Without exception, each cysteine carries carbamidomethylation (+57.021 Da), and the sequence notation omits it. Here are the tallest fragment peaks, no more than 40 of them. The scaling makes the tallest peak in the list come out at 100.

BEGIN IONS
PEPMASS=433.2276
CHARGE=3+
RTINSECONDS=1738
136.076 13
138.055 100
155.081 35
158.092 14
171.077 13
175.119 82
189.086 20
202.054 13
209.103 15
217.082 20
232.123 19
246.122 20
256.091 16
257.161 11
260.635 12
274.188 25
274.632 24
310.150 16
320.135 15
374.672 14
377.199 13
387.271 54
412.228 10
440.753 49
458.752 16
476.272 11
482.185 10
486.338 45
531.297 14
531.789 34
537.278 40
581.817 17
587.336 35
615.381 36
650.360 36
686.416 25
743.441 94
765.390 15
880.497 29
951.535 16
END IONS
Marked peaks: 155.081 (b2-CH4SO); 158.092 (y1-NH3); 175.119 (y1); 209.103 (int AH); 257.161 (y2-NH3); 274.188 (y2); 387.271 (y3); 440.753 (y8²⁺); 476.272 (y9²⁺); 486.338 (y4); 531.297 (y10-H2O²⁺); 531.789 (y10-NH3²⁺); 615.381 (y5); 686.416 (y6); 743.441 (y7); 880.497 (y8); 951.535 (y9)
Best hit: AM(+15.99)QAHGAEVLVR
How sure: near certain, 99%
Formula: C54H92N18O17S
Mass error: +0.1 ppm
Explained intensity: 54%
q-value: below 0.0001
Source protein: DUF1330 domain-containing protein (Rmet_1054, Q1LPI6)
Position in protein: 28-39
Species: Cupriavidus metallidurans
Residues the ladder does not order: A1-Q3

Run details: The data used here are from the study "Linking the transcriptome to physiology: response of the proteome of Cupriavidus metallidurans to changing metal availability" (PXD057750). Material from Cupriavidus metallidurans CH34 was analysed. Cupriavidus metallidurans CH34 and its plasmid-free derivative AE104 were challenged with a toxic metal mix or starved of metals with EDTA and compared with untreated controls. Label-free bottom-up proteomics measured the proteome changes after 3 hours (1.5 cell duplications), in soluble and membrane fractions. The sample: medium: Tris-buffered mineral salt medium with sodium gluconate. Protein digestion was performed with trypsin. Mass spectrometer: Orbitrap Exploris 480. Fragmentation method: HCD.